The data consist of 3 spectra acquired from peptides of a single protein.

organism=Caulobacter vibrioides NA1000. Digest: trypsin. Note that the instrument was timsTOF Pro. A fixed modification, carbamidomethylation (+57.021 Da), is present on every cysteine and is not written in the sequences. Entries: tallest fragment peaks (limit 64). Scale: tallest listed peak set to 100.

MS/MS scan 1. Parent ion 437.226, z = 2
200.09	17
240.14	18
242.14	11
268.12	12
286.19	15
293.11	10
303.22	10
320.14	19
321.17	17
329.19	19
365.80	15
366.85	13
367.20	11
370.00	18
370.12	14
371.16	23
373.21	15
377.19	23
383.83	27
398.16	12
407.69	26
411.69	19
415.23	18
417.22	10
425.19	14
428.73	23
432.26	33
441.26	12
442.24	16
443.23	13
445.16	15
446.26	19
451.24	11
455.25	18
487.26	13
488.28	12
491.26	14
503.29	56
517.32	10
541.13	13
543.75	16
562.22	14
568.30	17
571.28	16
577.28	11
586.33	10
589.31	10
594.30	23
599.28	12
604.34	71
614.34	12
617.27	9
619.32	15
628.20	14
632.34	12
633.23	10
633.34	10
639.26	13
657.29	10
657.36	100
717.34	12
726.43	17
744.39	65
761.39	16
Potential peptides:
1. [Gln->pyro-Glu]-QSATAEKR (high, 95%)
Peak annotations:
200.09	17	unassigned
240.14	18	unassigned
242.14	11	unassigned
268.12	12	unassigned
286.19	15	y2-NH3
293.11	10	unassigned
303.22	10	y2
320.14	19	unassigned
321.17	17	unassigned
329.19	19	y6-H2O++
365.80	15	unassigned
366.85	13	unassigned
367.20	11	unassigned
370.00	18	unassigned
370.12	14	unassigned
371.16	23	b4
373.21	15	unassigned
377.19	23	unassigned
383.83	27	unassigned
398.16	12	unassigned
407.69	26	unassigned
411.69	19	unassigned
415.23	18	y3-NH3
417.22	10	unassigned
425.19	14	unassigned
428.73	23	unassigned
432.26	33	y3
441.26	12	unassigned
442.24	16	unassigned
443.23	13	unassigned
445.16	15	unassigned
446.26	19	unassigned
451.24	11	unassigned
455.25	18	unassigned
487.26	13	unassigned
488.28	12	unassigned
491.26	14	unassigned
503.29	56	y4
517.32	10	unassigned
541.13	13	unassigned
543.75	16	unassigned
562.22	14	unassigned
568.30	17	unassigned
571.28	16	unassigned
577.28	11	unassigned
586.33	10	y5-H2O
589.31	10	unassigned
594.30	23	unassigned
599.28	12	unassigned
604.34	71	y5
614.34	12	unassigned
617.27	9	unassigned
619.32	15	unassigned
628.20	14	unassigned
632.34	12	unassigned
633.23	10	unassigned
633.34	10	unassigned
639.26	13	unassigned
657.29	10	unassigned
657.36	100	y6-H2O
717.34	12	unassigned
726.43	17	unassigned
744.39	65	y7-H2O
761.39	16	unassigned

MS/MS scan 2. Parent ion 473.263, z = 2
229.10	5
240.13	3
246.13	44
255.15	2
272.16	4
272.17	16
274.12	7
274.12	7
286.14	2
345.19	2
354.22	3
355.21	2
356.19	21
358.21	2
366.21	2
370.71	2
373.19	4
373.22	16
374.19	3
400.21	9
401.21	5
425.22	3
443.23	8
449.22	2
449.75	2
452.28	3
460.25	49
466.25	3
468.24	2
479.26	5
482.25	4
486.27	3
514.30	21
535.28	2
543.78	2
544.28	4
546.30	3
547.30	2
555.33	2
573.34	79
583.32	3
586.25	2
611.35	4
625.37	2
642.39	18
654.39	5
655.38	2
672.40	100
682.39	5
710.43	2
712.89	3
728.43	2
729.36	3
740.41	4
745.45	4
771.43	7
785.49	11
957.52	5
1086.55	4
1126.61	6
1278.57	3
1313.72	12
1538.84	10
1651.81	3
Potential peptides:
1. CLVLSPTR (very high, 98%)
Peak annotations:
229.10	5	unassigned
240.13	3	unassigned
246.13	44	a2
255.15	2	unassigned
272.16	4	unassigned
272.17	16	unassigned
274.12	7	unassigned
274.12	7	b2
286.14	2	SPT internal
345.19	2	a3
354.22	3	unassigned
355.21	2	y3-H2O
356.19	21	y3-NH3
358.21	2	unassigned
366.21	2	unassigned
370.71	2	unassigned
373.19	4	b3
373.22	16	y3
374.19	3	unassigned
400.21	9	unassigned
401.21	5	unassigned
425.22	3	unassigned
443.23	8	y4-NH3
449.22	2	unassigned
449.75	2	unassigned
452.28	3	unassigned
460.25	49	y4
466.25	3	unassigned
468.24	2	unassigned
479.26	5	unassigned
482.25	4	unassigned
486.27	3	b4
514.30	21	unassigned
535.28	2	unassigned
543.78	2	unassigned
544.28	4	unassigned
546.30	3	unassigned
547.30	2	unassigned
555.33	2	y5-H2O
573.34	79	y5
583.32	3	unassigned
586.25	2	unassigned
611.35	4	unassigned
625.37	2	unassigned
642.39	18	unassigned
654.39	5	y6-H2O
655.38	2	y6-NH3
672.40	100	y6
682.39	5	unassigned
710.43	2	unassigned
712.89	3	unassigned
728.43	2	unassigned
729.36	3	unassigned
740.41	4	unassigned
745.45	4	unassigned
771.43	7	unassigned
785.49	11	y7
957.52	5	unassigned
1086.55	4	unassigned
1126.61	6	unassigned
1278.57	3	unassigned
1313.72	12	unassigned
1538.84	10	unassigned
1651.81	3	unassigned

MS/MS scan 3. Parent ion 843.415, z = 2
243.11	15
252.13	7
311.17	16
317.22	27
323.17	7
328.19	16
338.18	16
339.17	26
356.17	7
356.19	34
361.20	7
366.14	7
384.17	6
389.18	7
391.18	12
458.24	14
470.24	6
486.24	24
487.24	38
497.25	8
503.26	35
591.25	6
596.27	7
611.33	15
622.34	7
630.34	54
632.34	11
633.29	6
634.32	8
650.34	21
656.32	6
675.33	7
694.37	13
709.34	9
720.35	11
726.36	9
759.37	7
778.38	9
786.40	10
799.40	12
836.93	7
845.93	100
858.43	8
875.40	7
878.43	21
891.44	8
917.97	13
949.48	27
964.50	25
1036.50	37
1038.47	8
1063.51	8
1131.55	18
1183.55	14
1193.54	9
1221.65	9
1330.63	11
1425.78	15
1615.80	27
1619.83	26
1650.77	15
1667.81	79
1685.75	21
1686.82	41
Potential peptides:
1. QNLFFSATM[Oxidation]PSEIGK (very high, 99%)
Peak annotations:
243.11	15	b2
252.13	7	unassigned
311.17	16	unassigned
317.22	27	y3
323.17	7	unassigned
328.19	16	a3
338.18	16	b3-H2O
339.17	26	b3-NH3
356.17	7	unassigned
356.19	34	b3
361.20	7	unassigned
366.14	7	unassigned
384.17	6	unassigned
389.18	7	unassigned
391.18	12	unassigned
458.24	14	unassigned
470.24	6	unassigned
486.24	24	b4-NH3
487.24	38	unassigned
497.25	8	unassigned
503.26	35	b4
591.25	6	unassigned
596.27	7	unassigned
611.33	15	unassigned
622.34	7	a5
630.34	54	y6
632.34	11	unassigned
633.29	6	b5-NH3
634.32	8	unassigned
650.34	21	b5
656.32	6	unassigned
675.33	7	unassigned
694.37	13	unassigned
709.34	9	unassigned
720.35	11	b6-NH3
726.36	9	unassigned
759.37	7	y7-H2O
778.38	9	unassigned
786.40	10	unassigned
799.40	12	unassigned
836.93	7	unassigned
845.93	100	unassigned
858.43	8	unassigned
875.40	7	unassigned
878.43	21	y8
891.44	8	b8-H2O
917.97	13	unassigned
949.48	27	y9
964.50	25	unassigned
1036.50	37	y10
1038.47	8	b9-H2O
1063.51	8	unassigned
1131.55	18	unassigned
1183.55	14	y11
1193.54	9	unassigned
1221.65	9	unassigned
1330.63	11	y12
1425.78	15	unassigned
1615.80	27	unassigned
1619.83	26	unassigned
1650.77	15	unassigned
1667.81	79	unassigned
1685.75	21	unassigned
1686.82	41	unassigned

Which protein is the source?
DEAD-box ATP-dependent RNA helicase RhpA (CCNA_00878, A0A0H3C5T6).

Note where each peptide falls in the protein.
CLVLSPTR (78-85), QNLFFSATMPSEIGK (182-196), QSATAEKR (464-471).

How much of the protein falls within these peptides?
Coverage = 31/476 residues = 7%.